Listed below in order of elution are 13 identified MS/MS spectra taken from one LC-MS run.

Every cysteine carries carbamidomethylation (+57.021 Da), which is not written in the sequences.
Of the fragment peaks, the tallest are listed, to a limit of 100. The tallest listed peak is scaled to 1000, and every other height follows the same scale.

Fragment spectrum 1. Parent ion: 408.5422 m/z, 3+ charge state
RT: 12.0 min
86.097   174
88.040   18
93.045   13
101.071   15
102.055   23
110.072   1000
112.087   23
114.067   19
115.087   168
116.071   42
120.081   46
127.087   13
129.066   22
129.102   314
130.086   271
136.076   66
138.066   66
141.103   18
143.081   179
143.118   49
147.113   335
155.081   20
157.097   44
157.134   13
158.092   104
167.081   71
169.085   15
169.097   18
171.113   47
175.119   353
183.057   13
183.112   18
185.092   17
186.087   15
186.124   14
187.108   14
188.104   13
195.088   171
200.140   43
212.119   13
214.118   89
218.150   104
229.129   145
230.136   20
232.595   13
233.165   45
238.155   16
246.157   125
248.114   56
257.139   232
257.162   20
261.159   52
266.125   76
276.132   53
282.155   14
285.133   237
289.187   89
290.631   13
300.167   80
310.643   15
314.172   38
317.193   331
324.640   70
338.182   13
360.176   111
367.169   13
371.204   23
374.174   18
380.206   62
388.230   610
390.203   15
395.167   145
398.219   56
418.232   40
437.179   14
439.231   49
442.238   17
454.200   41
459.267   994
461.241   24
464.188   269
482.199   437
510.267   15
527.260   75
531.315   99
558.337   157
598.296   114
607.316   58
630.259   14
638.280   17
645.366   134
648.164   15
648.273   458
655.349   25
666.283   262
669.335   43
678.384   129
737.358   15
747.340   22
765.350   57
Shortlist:
* HGAESPSVAAAAR - 99%
Marked peaks: 101.071 is int GA-28; 102.055 is imm. E; 110.072 is imm. H; 112.087 is imm. R-17; 115.087 is int AA-28; 129.066 is int GA; 143.081 is int AA; 143.118 is int VA-28; 157.097 is int SP-28; 158.092 is y1-17; 167.081 is int SP-18; 169.097 is int SV-18; 171.113 is int VA; 175.119 is y1; 185.092 is int SP; 187.108 is int SV; 195.088 is b2; 214.118 is int AAA; 229.129 is y2-17; 230.136 is y5^2; 232.595 is b5-18^2; 246.157 is y2; 248.114 is b3-18; 266.125 is b3; 300.167 is y3-17; 317.193 is y3; 324.640 is b7-18^2; 371.204 is y4-17; 374.174 is b8-18^2; 388.230 is y4; 395.167 is b4; 442.238 is y5-17; 459.267 is y5; 464.188 is b5-18; 482.199 is b5; 558.337 is y6; 645.366 is y7; 648.273 is b7-18; 666.283 is b7; 737.358 is a8; 747.340 is b8-18; 765.350 is b8

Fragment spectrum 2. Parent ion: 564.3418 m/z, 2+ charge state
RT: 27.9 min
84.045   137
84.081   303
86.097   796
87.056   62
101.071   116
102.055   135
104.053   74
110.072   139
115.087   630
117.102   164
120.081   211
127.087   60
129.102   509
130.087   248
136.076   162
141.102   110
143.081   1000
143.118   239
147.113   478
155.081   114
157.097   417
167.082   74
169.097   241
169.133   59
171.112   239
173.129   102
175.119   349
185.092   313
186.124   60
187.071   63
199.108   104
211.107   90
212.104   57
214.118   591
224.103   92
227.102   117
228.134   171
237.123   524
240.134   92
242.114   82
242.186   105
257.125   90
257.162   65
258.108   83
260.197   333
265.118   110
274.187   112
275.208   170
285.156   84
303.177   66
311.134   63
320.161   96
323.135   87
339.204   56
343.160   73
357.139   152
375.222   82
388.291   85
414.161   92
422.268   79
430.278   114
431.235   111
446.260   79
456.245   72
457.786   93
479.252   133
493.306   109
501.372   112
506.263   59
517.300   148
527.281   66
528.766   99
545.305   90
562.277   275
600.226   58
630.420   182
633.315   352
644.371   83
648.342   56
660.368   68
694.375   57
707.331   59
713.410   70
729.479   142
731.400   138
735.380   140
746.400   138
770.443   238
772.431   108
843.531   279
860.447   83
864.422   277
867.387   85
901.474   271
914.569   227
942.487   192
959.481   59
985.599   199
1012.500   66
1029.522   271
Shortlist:
* AAAANVELLKK - 99%
Marked peaks: 84.045 is imm. E-18; 84.081 is imm. K-17; 86.097 is imm. L/I; 87.056 is imm. N; 102.055 is imm. E; 115.087 is a2; 129.102 is y1-18; 130.087 is y1-17; 143.081 is b2; 147.113 is y1; 186.124 is a3; 214.118 is b3; 257.125 is int AAN; 257.162 is a4; 275.208 is y2; 285.156 is b4; 343.160 is int NVE; 388.291 is y3; 422.268 is y7^2; 456.245 is int NVEL; 457.786 is y8^2; 493.306 is y9^2; 501.372 is y4; 630.420 is y5; 729.479 is y6; 843.531 is y7; 914.569 is y8; 985.599 is y9

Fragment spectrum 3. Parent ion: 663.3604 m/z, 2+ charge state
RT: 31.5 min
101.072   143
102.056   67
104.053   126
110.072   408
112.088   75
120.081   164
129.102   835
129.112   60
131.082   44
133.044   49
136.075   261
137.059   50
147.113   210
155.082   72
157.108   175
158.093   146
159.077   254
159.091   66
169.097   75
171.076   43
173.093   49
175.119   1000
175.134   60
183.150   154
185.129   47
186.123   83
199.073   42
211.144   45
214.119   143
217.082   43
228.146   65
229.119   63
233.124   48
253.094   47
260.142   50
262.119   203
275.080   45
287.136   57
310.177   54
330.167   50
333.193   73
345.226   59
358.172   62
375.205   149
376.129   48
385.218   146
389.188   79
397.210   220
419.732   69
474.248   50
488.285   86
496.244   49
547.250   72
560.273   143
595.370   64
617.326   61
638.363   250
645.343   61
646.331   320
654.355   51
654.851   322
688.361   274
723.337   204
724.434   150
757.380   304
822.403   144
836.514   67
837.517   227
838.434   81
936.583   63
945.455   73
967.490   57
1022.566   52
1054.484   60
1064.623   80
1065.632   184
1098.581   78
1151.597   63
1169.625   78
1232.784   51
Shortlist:
* RAPVVDAELAER - 99%
Marked peaks: 102.056 is imm. E; 112.088 is imm. R-17; 129.112 is a1; 157.108 is y1-18; 158.093 is y1-17; 175.119 is y1; 228.146 is b2; 287.136 is y2-17; 358.172 is y3-17; 375.205 is y3; 419.732 is b8^2; 488.285 is y4; 617.326 is y5; 638.363 is b6; 654.355 is precursor-18^2; 654.851 is precursor-17^2; 688.361 is y6; 838.434 is b8; 1022.566 is b10; 1098.581 is y10; 1151.597 is b11; 1169.625 is y11

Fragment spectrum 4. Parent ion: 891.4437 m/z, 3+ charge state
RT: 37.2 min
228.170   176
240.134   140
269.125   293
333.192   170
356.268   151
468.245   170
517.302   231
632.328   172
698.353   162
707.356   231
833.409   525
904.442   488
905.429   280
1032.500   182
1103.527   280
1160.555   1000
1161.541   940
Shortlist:
* KVKPGNPLDTDTM[+15.9949]VGAQASNDQLEK - 90%
Marked peaks: 228.170 is b2; 269.125 is int PGN; 356.268 is b3; 517.302 is y4; 632.328 is y5; 698.353 is b13-18^2; 707.356 is b13^2; 833.409 is y7; 904.442 is y8; 1032.500 is y9; 1103.527 is y10; 1160.555 is y11

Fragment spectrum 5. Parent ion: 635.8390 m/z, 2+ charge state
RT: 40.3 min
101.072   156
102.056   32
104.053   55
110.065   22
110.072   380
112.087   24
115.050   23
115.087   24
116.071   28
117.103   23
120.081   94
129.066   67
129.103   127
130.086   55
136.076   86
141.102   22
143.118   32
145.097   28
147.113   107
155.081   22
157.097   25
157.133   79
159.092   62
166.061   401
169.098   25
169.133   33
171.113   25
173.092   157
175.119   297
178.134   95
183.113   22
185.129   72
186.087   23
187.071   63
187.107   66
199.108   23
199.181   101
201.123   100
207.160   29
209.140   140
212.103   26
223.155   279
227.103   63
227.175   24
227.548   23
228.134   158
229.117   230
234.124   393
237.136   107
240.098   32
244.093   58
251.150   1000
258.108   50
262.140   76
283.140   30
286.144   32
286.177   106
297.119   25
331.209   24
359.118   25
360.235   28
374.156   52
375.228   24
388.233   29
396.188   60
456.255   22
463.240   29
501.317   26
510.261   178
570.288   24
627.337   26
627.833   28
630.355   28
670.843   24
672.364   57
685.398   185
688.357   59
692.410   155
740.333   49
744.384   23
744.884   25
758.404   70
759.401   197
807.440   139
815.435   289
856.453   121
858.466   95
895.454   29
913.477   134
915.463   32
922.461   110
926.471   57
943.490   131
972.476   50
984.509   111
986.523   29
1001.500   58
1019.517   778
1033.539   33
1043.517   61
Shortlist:
* IDVQGQELNVR - 90%
Marked peaks: 101.072 is imm. Q; 102.056 is imm. E; 112.087 is imm. R-17; 175.119 is y1; 201.123 is a2; 229.117 is b2; 388.233 is y3; 463.240 is y8-18^2; 501.317 is y4; 570.288 is y10-18^2; 627.337 is precursor-17^2; 627.833 is precursor-17^2 13C; 630.355 is y5; 758.404 is y6; 815.435 is y7; 926.471 is y8-17; 943.490 is y8

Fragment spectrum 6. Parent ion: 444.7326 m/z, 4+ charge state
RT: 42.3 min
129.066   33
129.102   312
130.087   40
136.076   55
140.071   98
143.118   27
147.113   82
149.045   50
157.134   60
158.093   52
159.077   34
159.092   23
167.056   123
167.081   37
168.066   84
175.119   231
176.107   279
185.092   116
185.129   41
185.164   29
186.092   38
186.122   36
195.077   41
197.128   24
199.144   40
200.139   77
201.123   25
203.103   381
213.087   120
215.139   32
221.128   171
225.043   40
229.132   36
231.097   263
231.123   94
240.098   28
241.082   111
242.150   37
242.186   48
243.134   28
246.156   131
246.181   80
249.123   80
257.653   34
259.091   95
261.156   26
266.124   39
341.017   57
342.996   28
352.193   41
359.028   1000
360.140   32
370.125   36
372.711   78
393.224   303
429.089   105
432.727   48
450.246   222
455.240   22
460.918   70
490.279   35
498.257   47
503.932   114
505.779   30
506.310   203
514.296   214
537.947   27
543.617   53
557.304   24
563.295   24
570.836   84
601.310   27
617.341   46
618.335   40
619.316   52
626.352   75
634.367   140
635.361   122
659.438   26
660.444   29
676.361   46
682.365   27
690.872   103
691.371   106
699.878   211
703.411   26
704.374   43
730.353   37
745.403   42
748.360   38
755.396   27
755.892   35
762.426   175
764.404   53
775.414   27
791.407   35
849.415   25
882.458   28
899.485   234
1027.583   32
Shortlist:
* FTEEELKHQQLFAR - 99%
Marked peaks: 158.093 is y1-17; 175.119 is y1; 221.128 is a2; 229.132 is y2-17; 246.156 is y2; 249.123 is b2; 360.140 is int TEE; 393.224 is y3; 450.246 is y7^2; 505.779 is y8-17^2; 506.310 is y4; 514.296 is y8^2; 543.617 is y13^3; 570.836 is y9^2; 617.341 is y5-17; 626.352 is y10-18^2; 634.367 is y5; 635.361 is y10^2; 690.872 is y11-18^2; 691.371 is y11-17^2; 699.878 is y11^2; 745.403 is y6-17; 755.396 is y12-18^2; 755.892 is y12-17^2; 762.426 is y6; 764.404 is y12^2; 882.458 is y7-17; 899.485 is y7; 1027.583 is y8

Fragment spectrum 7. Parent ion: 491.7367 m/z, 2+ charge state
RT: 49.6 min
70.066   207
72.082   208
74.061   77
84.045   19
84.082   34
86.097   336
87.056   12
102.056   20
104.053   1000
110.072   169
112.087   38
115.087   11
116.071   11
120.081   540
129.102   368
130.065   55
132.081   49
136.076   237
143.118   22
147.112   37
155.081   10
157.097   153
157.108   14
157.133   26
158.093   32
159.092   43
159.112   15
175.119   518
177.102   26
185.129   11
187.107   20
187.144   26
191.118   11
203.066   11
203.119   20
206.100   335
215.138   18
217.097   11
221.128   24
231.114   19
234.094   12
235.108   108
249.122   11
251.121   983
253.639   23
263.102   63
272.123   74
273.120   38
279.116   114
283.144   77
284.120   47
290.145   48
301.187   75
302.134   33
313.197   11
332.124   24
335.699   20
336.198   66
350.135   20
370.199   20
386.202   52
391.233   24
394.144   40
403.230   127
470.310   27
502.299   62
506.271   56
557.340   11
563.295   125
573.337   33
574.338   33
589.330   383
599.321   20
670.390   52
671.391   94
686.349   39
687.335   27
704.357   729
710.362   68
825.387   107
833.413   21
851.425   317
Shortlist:
* MFDSVLDR - 99%
Marked peaks: 72.082 is imm. V; 86.097 is imm. L/I; 104.053 is imm. M; 112.087 is imm. R-17; 120.081 is imm. F; 157.108 is y1-18; 158.093 is y1-17; 159.112 is int SV-28; 175.119 is y1; 187.107 is int SV; 203.066 is int DS; 235.108 is int FD-28; 251.121 is a2; 263.102 is int FD; 273.120 is y2-17; 279.116 is b2; 290.145 is y2; 302.134 is int DSV; 332.124 is int FDS-18; 350.135 is int FDS; 386.202 is y3-17; 394.144 is b3; 403.230 is y3; 502.299 is y4; 589.330 is y5; 686.349 is y6-18; 687.335 is y6-17; 704.357 is y6; 833.413 is y7-18; 851.425 is y7

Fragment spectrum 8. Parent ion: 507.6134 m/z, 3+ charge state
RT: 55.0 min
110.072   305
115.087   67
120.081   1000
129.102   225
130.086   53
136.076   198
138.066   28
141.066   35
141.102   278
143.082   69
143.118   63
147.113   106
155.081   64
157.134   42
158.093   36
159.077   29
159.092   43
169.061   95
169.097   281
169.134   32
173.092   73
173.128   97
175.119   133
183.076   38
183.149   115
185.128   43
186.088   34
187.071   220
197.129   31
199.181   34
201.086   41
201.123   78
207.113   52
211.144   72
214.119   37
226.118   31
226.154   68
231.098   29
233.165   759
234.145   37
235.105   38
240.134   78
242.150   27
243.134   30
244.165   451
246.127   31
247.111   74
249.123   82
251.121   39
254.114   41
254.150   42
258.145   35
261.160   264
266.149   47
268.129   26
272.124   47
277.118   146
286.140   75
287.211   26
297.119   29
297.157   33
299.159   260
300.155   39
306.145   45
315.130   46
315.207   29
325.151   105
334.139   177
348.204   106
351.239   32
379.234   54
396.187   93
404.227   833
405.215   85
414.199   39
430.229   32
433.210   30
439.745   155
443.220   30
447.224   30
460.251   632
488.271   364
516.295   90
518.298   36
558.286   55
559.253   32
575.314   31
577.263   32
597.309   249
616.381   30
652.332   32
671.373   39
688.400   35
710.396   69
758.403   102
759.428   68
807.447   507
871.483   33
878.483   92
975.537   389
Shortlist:
* LFEGVPAPLHPSTR - 99%
Marked peaks: 110.072 is imm. H; 120.081 is imm. F; 141.102 is int PA-28; 158.093 is y1-17; 159.077 is int EG-28; 169.061 is int EG-18; 169.097 is int PA; 169.134 is int VP-28; 175.119 is y1; 183.149 is int PL-28; 187.071 is int EG; 197.129 is int VP; 211.144 is int PL; 233.165 is a2; 249.123 is int FE-28; 254.150 is int GVP; 261.160 is b2; 266.149 is int PAP; 268.129 is int EGV-18; 277.118 is int FE; 286.140 is int EGV; 299.159 is y5^2; 334.139 is int FEG; 348.204 is int PLH; 379.234 is int PAPL; 404.227 is y7^2; 433.210 is int FEGV; 439.745 is y8^2; 443.220 is y4-17; 447.224 is b4; 460.251 is y4; 488.271 is y9^2; 516.295 is int PAPLH; 597.309 is y5; 710.396 is y6; 807.447 is y7; 878.483 is y8; 975.537 is y9
Probably mixed in: EAAAAYALSLQADPK (3+), giving 147.113 is y1; 201.086 is b2; 244.165 is y2; 272.124 is b3; 414.199 is b5; 430.229 is y4; 558.286 is y5; 577.263 is b6; 671.373 is y6; 758.403 is y7; 871.483 is y8

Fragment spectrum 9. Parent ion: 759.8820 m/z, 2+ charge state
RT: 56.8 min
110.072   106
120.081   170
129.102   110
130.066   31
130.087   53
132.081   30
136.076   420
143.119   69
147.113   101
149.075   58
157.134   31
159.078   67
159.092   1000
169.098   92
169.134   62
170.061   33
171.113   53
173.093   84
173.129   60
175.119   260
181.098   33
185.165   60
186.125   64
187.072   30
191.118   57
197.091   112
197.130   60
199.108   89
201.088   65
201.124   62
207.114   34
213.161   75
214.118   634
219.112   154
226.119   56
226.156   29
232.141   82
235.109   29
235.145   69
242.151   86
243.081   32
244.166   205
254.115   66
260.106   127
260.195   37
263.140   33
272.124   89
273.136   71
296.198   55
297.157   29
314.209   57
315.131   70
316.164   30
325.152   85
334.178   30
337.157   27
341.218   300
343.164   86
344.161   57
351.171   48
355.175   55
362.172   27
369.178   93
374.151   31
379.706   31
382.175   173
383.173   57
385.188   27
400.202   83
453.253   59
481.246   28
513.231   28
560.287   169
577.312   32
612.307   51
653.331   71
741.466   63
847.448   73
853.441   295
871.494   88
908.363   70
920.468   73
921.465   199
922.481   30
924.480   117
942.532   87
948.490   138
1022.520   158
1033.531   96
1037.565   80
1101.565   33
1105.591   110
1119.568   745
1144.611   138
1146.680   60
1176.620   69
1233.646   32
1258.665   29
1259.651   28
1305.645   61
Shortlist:
* VNWPTYPSGQELK - 99%
Marked peaks: 129.102 is y1-18; 130.087 is y1-17; 136.076 is imm. Y; 147.113 is y1; 159.092 is imm. W; 186.125 is a2; 197.091 is b2-17; 214.118 is b2; 260.195 is y2; 315.131 is int GQE; 344.161 is int PTY-18; 362.172 is int PTY; 379.706 is y7^2; 383.173 is b3-17; 385.188 is int WPT; 400.202 is b3; 560.287 is y10^2; 653.331 is y11^2; 921.465 is y8; 1022.520 is y9; 1101.565 is y10-18; 1119.568 is y10; 1305.645 is y11
Probably mixed in: FAYVLAPGETQPPK (2+), giving 219.112 is b2; 244.166 is y2; 341.218 is y3; 382.175 is b3; 481.246 is b4; 853.441 is y8; 924.480 is y9; 1037.565 is y10

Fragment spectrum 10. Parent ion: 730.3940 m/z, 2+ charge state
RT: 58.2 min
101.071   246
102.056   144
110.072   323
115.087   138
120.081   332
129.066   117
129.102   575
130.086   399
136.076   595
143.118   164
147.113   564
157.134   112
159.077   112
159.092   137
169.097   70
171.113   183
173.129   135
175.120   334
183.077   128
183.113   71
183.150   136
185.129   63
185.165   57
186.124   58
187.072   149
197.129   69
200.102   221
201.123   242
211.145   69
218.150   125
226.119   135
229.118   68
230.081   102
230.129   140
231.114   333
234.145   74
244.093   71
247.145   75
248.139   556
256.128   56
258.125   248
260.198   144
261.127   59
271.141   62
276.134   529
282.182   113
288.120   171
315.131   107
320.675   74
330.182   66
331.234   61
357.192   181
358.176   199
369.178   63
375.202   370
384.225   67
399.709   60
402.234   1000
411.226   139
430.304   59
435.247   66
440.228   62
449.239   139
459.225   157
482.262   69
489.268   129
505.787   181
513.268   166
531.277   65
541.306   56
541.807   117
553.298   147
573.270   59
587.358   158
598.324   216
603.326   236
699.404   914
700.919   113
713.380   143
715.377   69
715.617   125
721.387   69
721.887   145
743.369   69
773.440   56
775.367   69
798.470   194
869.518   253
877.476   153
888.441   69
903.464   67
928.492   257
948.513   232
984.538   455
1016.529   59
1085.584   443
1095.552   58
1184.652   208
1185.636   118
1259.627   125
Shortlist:
* QFVTDAVPLAEAAK - 99%
Marked peaks: 101.071 is a1; 102.056 is imm. E; 120.081 is imm. F; 129.102 is y1-18; 130.086 is y1-17; 147.113 is y1; 201.123 is y2-17; 218.150 is y2; 248.139 is a2; 258.125 is b2-18; 276.134 is b2; 282.182 is int PLA; 288.120 is int TDA; 357.192 is b3-18; 358.176 is b3-17; 375.202 is b3; 411.226 is int PLAE; 459.225 is b4-17; 482.262 is int PLAEA; 489.268 is y5; 553.298 is int PLAEAA; 573.270 is b5-18; 699.404 is y7; 721.387 is precursor-18^2; 721.887 is precursor-17^2; 743.369 is b7-18; 798.470 is y8; 984.538 is y10; 1085.584 is y11; 1184.652 is y12

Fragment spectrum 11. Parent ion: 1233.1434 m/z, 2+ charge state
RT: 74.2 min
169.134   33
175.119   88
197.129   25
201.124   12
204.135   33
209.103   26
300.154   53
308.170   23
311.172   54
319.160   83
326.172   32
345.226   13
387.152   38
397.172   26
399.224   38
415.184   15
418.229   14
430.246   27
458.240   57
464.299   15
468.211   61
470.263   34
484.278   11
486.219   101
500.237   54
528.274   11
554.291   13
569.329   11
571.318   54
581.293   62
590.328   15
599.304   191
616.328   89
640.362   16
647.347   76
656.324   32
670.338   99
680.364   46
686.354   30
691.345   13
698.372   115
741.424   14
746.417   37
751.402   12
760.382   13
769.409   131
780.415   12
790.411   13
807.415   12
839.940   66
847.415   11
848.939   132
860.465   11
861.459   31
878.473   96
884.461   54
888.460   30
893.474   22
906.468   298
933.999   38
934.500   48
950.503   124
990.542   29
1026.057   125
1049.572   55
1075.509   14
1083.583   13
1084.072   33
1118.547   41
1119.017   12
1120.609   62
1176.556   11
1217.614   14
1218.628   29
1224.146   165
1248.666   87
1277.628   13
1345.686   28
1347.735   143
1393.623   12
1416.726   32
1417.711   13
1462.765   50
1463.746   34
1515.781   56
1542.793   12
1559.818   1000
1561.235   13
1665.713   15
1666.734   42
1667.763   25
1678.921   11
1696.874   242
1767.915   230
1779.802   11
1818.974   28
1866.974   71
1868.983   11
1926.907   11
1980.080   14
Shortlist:
* EAVDALVAHPDVQAVGFVGSSAVAR - 99%
Marked peaks: 175.119 is y1; 209.103 is int AH; 300.154 is b3; 308.170 is int VAH; 345.226 is y3; 397.172 is b4-18; 399.224 is int VDAL; 415.184 is b4; 468.211 is b5-18; 486.219 is b5; 581.293 is b6-18; 590.328 is y6; 599.304 is b6; 616.328 is y13-17^2; 647.347 is y7; 680.364 is b7-18; 698.372 is b7; 746.417 is y8; 751.402 is b8-18; 769.409 is b8; 780.415 is y16^2; 839.940 is y17-18^2; 848.939 is y17^2; 878.473 is a9; 884.461 is y18^2; 888.460 is b9-18; 893.474 is y9; 906.468 is b9; 933.999 is y19^2; 934.500 is y19^2 13C; 950.503 is y10; 990.542 is y20^2; 1026.057 is y21^2; 1049.572 is y11; 1083.583 is y22^2; 1118.547 is b11; 1120.609 is y12; 1217.614 is b12; 1224.146 is precursor-18^2; 1248.666 is y13; 1345.686 is b13; 1347.735 is y14; 1416.726 is b14; 1462.765 is y15; 1515.781 is b15; 1542.793 is y16-17; 1559.818 is y16; 1696.874 is y17; 1767.915 is y18; 1866.974 is y19; 1980.080 is y20

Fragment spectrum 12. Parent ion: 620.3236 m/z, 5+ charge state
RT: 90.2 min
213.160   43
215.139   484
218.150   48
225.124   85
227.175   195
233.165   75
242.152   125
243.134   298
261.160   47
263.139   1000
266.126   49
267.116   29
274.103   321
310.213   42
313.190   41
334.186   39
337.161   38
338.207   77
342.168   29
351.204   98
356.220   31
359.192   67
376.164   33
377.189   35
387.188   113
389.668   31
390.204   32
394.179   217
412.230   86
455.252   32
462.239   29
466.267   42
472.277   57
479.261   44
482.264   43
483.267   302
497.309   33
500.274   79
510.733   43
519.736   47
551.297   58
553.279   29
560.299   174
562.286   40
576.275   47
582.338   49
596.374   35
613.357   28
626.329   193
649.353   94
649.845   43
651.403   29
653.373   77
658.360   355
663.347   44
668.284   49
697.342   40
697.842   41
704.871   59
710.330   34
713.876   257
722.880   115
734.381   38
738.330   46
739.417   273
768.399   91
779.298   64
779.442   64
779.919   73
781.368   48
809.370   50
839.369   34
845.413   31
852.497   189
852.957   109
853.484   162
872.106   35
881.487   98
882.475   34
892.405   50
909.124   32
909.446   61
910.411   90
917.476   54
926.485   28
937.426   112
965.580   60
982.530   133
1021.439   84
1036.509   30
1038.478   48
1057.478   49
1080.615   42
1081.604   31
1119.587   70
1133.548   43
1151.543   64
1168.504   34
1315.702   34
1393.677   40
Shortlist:
* EIIQAECHGLLEFIEPVHTLDAVAGHAK - 99%
Marked peaks: 215.139 is a2; 218.150 is y2; 225.124 is b2-18; 227.175 is int II; 233.165 is int FI-28; 242.152 is int IQ; 243.134 is b2; 261.160 is int FI; 266.126 is int AGH; 334.186 is int PVH; 337.161 is int AGHA; 338.207 is b3-18; 356.220 is b3; 390.204 is int LEF; 412.230 is y4; 466.267 is b4-18; 483.267 is y5; 510.733 is b9-18^2; 519.736 is b9^2; 551.297 is y11-18^2; 560.299 is y11^2; 576.275 is b10^2; 582.338 is y6; 649.353 is y13-18^2; 649.845 is y13-17^2; 653.373 is y7; 658.360 is y13^2; 663.347 is int PVHTLD; 697.342 is b12^2; 697.842 is b12^2 13C; 713.876 is y14-18^2; 722.880 is y14^2; 768.399 is y8; 852.957 is y16^2; 872.106 is y24^3; 881.487 is y9; 917.476 is y17^2; 982.530 is y10; 1021.439 is b9-17; 1119.587 is y11; 1133.548 is b10-18; 1151.543 is b10; 1315.702 is y13; 1393.677 is b12
Probably mixed in: LVGGVAVINVGAATETEMK (3+), giving 213.160 is b2; 497.309 is b6; 596.374 is b7; 738.330 is y6; 809.370 is y7; 937.426 is y9

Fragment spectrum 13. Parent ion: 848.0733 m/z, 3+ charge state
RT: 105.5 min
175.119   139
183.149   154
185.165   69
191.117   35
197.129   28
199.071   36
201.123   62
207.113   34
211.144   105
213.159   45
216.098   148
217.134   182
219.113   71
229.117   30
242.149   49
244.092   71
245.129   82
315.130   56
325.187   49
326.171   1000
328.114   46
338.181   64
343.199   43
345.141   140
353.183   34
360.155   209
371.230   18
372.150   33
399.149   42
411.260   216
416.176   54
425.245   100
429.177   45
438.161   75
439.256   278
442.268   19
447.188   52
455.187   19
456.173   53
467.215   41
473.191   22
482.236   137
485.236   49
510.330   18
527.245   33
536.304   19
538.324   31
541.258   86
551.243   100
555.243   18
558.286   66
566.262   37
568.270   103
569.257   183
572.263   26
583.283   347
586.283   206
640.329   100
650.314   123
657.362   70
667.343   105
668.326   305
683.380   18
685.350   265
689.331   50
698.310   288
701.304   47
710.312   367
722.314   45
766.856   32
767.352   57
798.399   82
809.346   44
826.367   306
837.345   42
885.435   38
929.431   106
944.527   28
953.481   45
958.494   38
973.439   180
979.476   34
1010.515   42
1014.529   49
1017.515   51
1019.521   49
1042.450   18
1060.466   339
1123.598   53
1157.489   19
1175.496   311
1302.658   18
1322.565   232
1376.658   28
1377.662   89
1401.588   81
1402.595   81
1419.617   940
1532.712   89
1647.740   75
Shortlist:
* TNEAGLVPLDLPFDSFQDTGSYR - 99%
Marked peaks: 175.119 is y1; 183.149 is int PL-28; 185.165 is int LV-28; 197.129 is int VP; 199.071 is b2-17; 201.123 is int LD-28; 211.144 is int PL; 213.159 is int LV; 216.098 is b2; 217.134 is int PF-28; 229.117 is int LD; 242.149 is int AGL; 244.092 is int NE; 245.129 is int PF; 315.130 is int NEA; 326.171 is int PLD; 328.114 is b3-17; 338.181 is y2; 345.141 is b3; 360.155 is int PFD; 372.150 is int NEAG; 399.149 is b4-17; 416.176 is b4; 439.256 is int PLDL; 447.188 is int PFDS; 455.187 is b5-18; 456.173 is b5-17; 482.236 is y4; 536.304 is int PLDLP; 558.286 is a6; 566.262 is y5-17; 568.270 is b6-18; 569.257 is b6-17; 583.283 is y5; 586.283 is b6; 667.343 is b7-18; 668.326 is b7-17; 683.380 is int PLDLPF; 685.350 is b7; 698.310 is y6; 701.304 is y12-18^2; 710.312 is y12^2; 722.314 is int PFDSFQ; 766.856 is y13^2; 767.352 is y13^2 13C; 809.346 is y7-17; 826.367 is y7; 929.431 is y16^2; 973.439 is y8; 1010.515 is b10; 1042.450 is y9-18; 1060.466 is y9; 1123.598 is b11; 1157.489 is y10-18; 1175.496 is y10; 1322.565 is y11; 1402.595 is y12-17; 1419.617 is y12; 1532.712 is y13; 1647.740 is y14

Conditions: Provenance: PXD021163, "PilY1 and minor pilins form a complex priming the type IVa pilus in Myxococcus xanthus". The material is from Myxococcus xanthus DK 1622. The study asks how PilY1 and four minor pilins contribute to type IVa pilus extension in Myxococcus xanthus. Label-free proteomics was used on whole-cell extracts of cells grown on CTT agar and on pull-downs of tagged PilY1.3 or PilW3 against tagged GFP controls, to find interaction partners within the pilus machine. Recorded for this sample: strain: DK1622 derivative. The proteins were cleaved with trypsin. The instrument in this experiment was Q Exactive.